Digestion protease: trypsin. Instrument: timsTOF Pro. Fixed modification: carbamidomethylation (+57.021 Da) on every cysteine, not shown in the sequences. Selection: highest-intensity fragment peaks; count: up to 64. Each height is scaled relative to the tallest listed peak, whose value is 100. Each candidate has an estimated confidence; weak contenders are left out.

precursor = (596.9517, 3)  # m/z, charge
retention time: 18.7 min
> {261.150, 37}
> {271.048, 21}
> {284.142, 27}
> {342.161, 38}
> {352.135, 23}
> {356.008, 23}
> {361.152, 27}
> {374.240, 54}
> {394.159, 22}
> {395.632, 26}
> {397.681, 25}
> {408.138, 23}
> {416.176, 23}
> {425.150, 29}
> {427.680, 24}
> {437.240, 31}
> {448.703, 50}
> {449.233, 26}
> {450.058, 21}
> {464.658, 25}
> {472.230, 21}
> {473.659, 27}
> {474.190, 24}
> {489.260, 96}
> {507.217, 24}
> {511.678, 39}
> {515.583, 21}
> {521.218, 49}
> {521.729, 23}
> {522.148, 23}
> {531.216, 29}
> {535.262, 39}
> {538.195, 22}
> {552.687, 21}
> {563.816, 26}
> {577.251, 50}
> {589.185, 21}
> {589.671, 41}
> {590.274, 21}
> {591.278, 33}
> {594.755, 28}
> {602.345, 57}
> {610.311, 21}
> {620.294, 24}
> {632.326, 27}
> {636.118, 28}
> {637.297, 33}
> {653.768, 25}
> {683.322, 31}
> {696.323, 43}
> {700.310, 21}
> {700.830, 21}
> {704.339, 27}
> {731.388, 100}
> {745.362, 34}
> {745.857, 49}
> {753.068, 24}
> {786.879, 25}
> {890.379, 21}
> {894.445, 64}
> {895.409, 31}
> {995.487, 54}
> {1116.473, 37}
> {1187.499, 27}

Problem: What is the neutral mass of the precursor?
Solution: From (m/z − 1.00728) × 3 we get 1787.833 Da.

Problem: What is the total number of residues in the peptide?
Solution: 15 residues in total.

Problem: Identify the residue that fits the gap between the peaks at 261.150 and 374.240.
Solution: For a gap of 113.090, the match is leucine or isoleucine (L/I), with residue mass 113.084.

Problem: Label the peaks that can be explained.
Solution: y2 at 261.150; internal MQT at 361.152; y3 at 374.240; internal TYE at 394.159; b7++ at 397.681; y4-NH3 at 472.230; y4 at 489.260; b9-NH3++ at 521.218; b5 at 535.262; precursor-NH3+++ at 591.278; y5 at 602.345; y11++ at 696.323; y6 at 731.388; y7 at 894.445; b8 at 895.409; y8 at 995.487; b10 at 1187.499

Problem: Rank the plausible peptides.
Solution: GDKPHMQTYEIDLNK - 0.99